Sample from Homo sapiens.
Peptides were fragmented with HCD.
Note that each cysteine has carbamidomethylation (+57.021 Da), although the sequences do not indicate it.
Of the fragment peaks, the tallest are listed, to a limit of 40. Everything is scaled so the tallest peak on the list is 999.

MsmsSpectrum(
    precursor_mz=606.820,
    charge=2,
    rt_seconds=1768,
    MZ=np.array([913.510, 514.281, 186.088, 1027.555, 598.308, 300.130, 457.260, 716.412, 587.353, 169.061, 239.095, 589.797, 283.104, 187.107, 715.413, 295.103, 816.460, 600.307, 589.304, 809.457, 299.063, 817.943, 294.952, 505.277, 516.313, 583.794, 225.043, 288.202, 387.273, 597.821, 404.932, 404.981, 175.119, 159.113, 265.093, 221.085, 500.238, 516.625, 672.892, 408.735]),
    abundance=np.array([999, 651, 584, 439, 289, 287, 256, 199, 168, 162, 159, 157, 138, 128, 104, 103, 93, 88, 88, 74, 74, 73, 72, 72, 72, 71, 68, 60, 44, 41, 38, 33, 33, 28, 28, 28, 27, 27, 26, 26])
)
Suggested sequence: GQNPTQAEVLR [99%]
Mods: none
Monoisotopic mass: 1211.6258 Da
Share of listed intensity explained: 74%
Bond coverage: 9 of 10
Protein match: Myosin light chain 3 (MYL3, P08590)
Position in protein: 84-94
Species: Homo sapiens
Measured neutral mass: 1211.625 Da
Annotated peaks: 169.06: b2-NH3; 175.12: y1; 186.09: b2; 283.10: b3-NH3; 288.20: y2; 300.13: b3; 387.27: y3; 408.74: y7²⁺; 457.26: y8²⁺; 505.28: y9-H2O²⁺; 514.28: y9²⁺; 516.31: y4; 587.35: y5; 597.82: p-H2O²⁺; 598.31: p-NH3²⁺; 715.41: y6; 816.46: y7; 913.51: y8; 1027.56: y9